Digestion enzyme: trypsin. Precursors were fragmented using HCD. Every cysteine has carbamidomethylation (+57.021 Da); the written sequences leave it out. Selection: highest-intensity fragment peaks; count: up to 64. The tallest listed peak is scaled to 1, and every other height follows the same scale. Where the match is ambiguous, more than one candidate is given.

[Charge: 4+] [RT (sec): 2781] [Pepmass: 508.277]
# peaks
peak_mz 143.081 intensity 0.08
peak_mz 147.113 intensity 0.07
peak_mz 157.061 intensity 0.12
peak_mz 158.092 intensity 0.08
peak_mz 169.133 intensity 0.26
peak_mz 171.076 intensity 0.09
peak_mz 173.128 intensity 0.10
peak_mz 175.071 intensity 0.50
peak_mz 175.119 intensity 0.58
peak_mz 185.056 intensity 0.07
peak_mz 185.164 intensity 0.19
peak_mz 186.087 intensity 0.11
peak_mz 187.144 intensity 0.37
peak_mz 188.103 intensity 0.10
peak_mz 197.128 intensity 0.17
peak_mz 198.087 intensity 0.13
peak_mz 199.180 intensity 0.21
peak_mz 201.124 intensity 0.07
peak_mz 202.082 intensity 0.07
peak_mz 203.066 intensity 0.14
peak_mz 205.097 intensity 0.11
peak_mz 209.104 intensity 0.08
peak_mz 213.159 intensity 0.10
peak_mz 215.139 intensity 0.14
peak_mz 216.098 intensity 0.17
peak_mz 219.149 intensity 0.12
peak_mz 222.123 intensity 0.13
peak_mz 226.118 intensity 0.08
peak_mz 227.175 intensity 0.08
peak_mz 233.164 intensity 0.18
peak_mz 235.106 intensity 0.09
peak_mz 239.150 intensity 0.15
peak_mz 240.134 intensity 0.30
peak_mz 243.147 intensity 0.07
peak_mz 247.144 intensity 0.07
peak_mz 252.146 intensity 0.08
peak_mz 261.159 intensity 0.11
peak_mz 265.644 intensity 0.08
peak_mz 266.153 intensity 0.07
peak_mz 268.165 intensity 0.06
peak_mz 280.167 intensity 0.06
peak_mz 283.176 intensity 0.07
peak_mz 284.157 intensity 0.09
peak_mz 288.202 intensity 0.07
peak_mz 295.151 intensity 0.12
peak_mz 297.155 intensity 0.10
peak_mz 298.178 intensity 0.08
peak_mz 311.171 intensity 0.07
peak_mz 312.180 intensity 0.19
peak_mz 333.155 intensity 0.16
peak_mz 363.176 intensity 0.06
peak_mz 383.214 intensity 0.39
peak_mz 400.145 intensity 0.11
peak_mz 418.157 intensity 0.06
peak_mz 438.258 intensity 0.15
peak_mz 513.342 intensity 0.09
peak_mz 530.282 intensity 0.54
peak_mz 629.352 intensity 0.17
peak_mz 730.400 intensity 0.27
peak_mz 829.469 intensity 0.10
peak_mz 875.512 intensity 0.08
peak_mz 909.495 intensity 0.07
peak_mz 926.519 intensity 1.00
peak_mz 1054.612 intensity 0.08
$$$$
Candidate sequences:
* DSNTLLFGQKPVTVFAHR 0.99
Mods: none
Elemental formula: C92H144N26O26
Calculated mass: 2029.0745 Da
Share of listed intensity explained: 75%
Residues whose order the peaks leave open: D1-S2, N3-T4, L5-Q9
Fragment matches: {"158.092": "y1-NH3+", "169.133": "internal-PV-CO", "173.128": "internal-VT-CO", "175.071": "a2+", "175.119": "y1+", "185.056": "b2-H2O+", "186.087": "internal-GQ", "187.144": "internal-TL-CO", "188.103": "internal-NT-CO", "197.128": "internal-PV", "198.087": "internal-NT-H2O", "199.180": "internal-LL-CO", "201.124": "internal-VT", "202.082": "internal-SN", "203.066": "b2+", "205.097": "internal-FG", "209.104": "internal-AH", "215.139": "internal-TL", "216.098": "internal-NT", "219.149": "internal-VF-CO", "227.175": "internal-LL", "233.164": "internal-LF-CO", "247.144": "internal-VF", "261.159": "internal-LF", "265.644": "y4++", "280.167": "internal-PVT-H2O", "295.151": "y2-NH3+", "298.178": "internal-PVT", "312.180": "y2+", "333.155": "internal-FGQ", "383.214": "y3+", "400.145": "b4-H2O+", "418.157": "b4+", "530.282": "y4+", "629.352": "y5+", "730.400": "y6+", "829.469": "y7+", "909.495": "y8-NH3+", "926.519": "y8+", "1054.612": "y9+"}